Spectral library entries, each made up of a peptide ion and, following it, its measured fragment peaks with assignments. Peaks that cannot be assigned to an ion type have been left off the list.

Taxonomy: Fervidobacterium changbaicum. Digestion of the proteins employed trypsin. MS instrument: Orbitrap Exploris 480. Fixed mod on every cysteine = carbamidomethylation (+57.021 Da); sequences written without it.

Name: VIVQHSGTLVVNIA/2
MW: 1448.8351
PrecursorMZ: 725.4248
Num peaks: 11
185.166 362 a2
203.140 202 y2
213.160 446 b2
468.267 327 b9^2
664.365 192 b6
822.457 261 b8
917.522 393 b9-18
935.526 652 b9
1034.612 999 b10
1133.665 344 b11
1247.730 300 b12
Match probability: 99%

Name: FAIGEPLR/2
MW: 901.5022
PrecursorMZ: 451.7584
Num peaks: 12
120.081 999 Imm-F
158.091 30 y1-17
171.113 30 IG internal
175.119 159 y1
191.118 392 a2
219.113 230 b2
368.228 83 y3-17
385.255 215 y3
514.295 47 y4
571.319 546 y5
684.402 398 y6
755.444 184 y7
Match probability: 99%